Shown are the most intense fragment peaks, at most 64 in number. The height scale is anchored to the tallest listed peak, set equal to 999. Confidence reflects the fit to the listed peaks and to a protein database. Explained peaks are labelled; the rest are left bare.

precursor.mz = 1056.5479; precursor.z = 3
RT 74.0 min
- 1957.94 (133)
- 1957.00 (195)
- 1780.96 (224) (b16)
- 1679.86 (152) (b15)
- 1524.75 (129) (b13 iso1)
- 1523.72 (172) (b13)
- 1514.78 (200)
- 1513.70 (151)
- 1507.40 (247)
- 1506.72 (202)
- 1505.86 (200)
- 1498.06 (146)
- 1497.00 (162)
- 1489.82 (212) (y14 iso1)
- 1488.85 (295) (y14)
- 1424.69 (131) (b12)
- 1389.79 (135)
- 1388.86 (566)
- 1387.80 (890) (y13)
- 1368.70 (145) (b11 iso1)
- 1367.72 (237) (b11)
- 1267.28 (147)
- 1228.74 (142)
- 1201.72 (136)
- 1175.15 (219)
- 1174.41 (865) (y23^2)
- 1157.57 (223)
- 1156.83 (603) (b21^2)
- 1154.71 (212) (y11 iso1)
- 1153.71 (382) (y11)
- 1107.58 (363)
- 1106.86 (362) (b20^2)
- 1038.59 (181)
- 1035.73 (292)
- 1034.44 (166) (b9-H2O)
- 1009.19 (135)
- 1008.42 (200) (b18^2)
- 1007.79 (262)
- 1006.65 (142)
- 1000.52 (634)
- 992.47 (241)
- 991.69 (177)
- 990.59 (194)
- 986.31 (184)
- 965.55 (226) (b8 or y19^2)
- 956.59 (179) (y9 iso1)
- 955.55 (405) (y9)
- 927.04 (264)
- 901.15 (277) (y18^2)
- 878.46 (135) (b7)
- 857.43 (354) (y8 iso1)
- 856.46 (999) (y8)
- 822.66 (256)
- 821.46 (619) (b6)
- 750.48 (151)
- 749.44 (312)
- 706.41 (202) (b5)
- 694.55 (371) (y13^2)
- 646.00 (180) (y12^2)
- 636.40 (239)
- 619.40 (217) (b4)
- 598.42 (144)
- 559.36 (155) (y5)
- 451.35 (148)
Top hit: (+304.21)-SVGASDGSSWEGVGVTPHVVVPAEEALAR
Estimated probability: 99%
PTMs: a TMTpro tag on the N-terminus
Chemical formula: C132[13C]7H220N36[15N]2O46
Monoisotopic mass: 3166.6219 Da
Error: -0.0 ppm
Protein: Retinol-binding protein 3 (RBP3, P10745)
Residues: 1197-1225
Species: Homo sapiens
Residues whose order the peaks leave open: S1-A4, S8-E11, G14-V15, P22-E24, E25-R29

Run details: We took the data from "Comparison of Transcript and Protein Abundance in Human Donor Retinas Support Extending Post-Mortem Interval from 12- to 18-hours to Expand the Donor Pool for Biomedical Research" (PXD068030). This one is from Homo sapiens. Sample details: material: retina (macular punch inferior to fovea); mixed in multiplex: post-mortem interval 12 h and 18 h, 7 donors; fraction: high pH fraction 21% acetonitrile. Proteins were digested with trypsin. Acquisition: CID on Orbitrap Eclipse. Fragment masses are of low resolution, good to about 0.5 m/z.